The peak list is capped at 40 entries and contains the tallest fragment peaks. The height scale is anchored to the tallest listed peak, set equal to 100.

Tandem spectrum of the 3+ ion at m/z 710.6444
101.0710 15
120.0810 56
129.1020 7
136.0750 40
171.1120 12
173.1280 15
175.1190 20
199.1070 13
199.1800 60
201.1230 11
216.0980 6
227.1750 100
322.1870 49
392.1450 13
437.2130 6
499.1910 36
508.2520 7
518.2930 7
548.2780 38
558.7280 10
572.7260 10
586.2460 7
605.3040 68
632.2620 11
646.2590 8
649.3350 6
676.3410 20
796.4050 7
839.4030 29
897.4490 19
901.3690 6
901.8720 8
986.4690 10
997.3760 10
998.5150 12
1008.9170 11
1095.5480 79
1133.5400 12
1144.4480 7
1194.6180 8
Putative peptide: ISQSVDDVDFFYAPADFR, carrying a calcium ion in place of two protons (+37.947 Da) at an undetermined site (high)
Fragment matches: {"101.0710": "Imm-Q", "120.0810": "Imm-F", "136.0750": "Imm-Y", "173.1280": "a2", "175.1190": "y1", "201.1230": "b2", "216.0980": "SQ internal", "322.1870": "y2", "437.2130": "y3", "508.2520": "y4", "605.3040": "y5", "676.3410": "y6", "839.4030": "y7", "901.3690": "y15++", "901.8720": "y15++ 13C", "986.4690": "y8", "997.3760": "b9", "1008.9170": "y17++", "1133.5400": "y9", "1144.4480": "b10"}

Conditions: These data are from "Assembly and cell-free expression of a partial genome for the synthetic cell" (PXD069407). Sample conditions: material: cell-free expression reaction (PURE system); time: 16 h at 37 °C; extract: tryptic digest. Digested with trypsin. MS instrument: Q Exactive.